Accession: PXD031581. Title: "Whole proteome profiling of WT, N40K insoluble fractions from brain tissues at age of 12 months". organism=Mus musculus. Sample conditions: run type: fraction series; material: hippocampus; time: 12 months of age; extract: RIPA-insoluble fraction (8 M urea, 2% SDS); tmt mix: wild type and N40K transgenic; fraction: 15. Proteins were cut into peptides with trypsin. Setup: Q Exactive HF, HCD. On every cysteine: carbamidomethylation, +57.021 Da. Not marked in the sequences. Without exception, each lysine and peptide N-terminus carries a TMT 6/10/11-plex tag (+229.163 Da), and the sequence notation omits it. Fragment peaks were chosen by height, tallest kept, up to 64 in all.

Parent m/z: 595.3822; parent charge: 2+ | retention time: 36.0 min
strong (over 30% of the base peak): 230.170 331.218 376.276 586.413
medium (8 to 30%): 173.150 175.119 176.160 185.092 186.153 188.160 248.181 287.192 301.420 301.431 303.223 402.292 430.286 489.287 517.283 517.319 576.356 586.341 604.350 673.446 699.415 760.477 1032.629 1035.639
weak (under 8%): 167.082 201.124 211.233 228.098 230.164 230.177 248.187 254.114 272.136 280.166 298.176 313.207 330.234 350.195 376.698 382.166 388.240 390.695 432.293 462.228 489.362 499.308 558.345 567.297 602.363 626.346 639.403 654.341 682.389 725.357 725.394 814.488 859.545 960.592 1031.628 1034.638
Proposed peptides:
1) TVSSPIK - 70%
2) TVSSPLK - 30%
Observed mass: 1188.750 Da
Peak annotations under the best match: 230.170 is whole tag | 280.166 is SPI-H2O internal | 298.176 is SPI internal | 303.223 is a1 | 331.218 is b1 | 376.276 is y1 | 402.292 is a2 | 430.286 is b2 | 489.362 is y2 | 499.308 is b3-H2O | 517.319 is b3 | 576.356 is a4 | 586.341 is b4-H2O | 586.413 is y3 | 604.350 is b4 | 673.446 is y4 | 760.477 is y5 | 814.488 is b6 | 859.545 is y6